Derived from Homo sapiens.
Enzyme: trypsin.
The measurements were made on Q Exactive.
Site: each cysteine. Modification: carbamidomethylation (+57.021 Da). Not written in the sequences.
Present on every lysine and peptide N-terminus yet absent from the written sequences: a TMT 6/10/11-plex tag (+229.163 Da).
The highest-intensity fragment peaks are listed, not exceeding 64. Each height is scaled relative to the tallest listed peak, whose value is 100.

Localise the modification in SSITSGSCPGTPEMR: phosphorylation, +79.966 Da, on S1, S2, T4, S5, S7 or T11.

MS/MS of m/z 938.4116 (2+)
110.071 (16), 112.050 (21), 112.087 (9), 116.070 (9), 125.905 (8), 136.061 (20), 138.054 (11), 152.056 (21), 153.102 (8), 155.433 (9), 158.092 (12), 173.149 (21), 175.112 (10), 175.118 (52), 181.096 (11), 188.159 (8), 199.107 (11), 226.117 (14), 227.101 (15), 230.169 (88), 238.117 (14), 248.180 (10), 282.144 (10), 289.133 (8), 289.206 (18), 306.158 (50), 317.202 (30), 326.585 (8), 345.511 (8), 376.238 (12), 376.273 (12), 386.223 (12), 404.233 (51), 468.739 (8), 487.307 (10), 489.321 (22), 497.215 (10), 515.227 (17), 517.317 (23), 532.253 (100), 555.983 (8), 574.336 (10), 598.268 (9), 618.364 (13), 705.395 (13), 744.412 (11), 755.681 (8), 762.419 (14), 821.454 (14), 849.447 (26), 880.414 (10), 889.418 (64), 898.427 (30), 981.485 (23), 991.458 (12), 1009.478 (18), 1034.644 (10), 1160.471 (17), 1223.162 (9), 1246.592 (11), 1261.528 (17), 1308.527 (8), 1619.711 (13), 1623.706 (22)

The site turns out to be T11: SSITSGSCPGT[Phospho]PEMR. Agreement with b7 at 849.447 and b8 at 1009.478 is found for T11 but not for S7. The assignment to T11 agrees with b6 at 762.419, b7 at 849.447 and b8 at 1009.478, while the assignment to S5 does not. Putting the modification on T11 matches b6 at 762.419, b7 at 849.447 and b8 at 1009.478; putting it on T4 does not.

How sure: 99%
Ions assigned: 112.087 immonium R-NH3 | 158.092 y1-NH3 | 175.118 y1 | 199.107 internal-PE-CO | 227.101 internal-PE | 230.169 intact tag | 289.133 y2-NH3 | 289.206 a1 | 306.158 y2 | 317.202 b1 | 376.238 a2 | 386.223 b2-H2O | 404.233 b2 | 489.321 a3 | 515.227 y4-NH3 | 517.317 b3 | 532.253 y4 | 618.364 b4 | 705.395 b5 | 744.412 b6-H2O | 762.419 b6 | 821.454 a7 | 849.447 b7 | 889.418 precursor-H3PO4++ | 981.485 a8 | 1009.478 b8 | 1160.471 y11-H3PO4 | 1246.592 b11-H3PO4 | 1261.528 y12-H3PO4